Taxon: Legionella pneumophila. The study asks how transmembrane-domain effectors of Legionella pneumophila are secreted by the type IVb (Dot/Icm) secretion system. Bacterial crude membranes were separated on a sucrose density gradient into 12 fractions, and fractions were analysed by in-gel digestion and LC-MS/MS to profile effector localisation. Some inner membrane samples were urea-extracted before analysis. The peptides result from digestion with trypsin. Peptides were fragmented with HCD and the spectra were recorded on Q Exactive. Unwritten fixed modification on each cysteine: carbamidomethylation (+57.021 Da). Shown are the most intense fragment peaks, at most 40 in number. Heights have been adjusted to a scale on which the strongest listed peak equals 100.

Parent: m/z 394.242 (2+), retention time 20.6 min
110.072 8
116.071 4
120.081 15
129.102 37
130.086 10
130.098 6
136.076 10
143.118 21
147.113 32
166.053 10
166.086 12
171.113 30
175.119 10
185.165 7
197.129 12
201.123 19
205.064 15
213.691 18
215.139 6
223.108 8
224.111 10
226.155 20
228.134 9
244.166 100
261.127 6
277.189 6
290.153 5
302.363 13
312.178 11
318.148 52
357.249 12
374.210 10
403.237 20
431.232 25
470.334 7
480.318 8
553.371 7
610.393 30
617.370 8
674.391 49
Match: LGM[Oxidation]IIPK 99%
Elemental formula: C36H66N8O9S
Calculated mass: 786.4673 Da
Residues whose order the peaks leave open: none
Ions assigned: y1-H2O (129.102) | y1-NH3 (130.086) | a2 (143.118) | y1 (147.113) | b2 (171.113) | GM[Oxidation] internal (205.064) | y2-H2O (226.155) | y2 (244.166) | M[Oxidation]I internal (261.127) | a3 (290.153) | b3 (318.148) | y3 (357.249) | M[Oxidation]II internal (374.210) | a4 (403.237) | b4 (431.232) | y4 (470.334) | b5-CH4SO (480.318) | y5-CH4SO (553.371) | y6-CH4SO (610.393) | y5 (617.370) | y6 (674.391)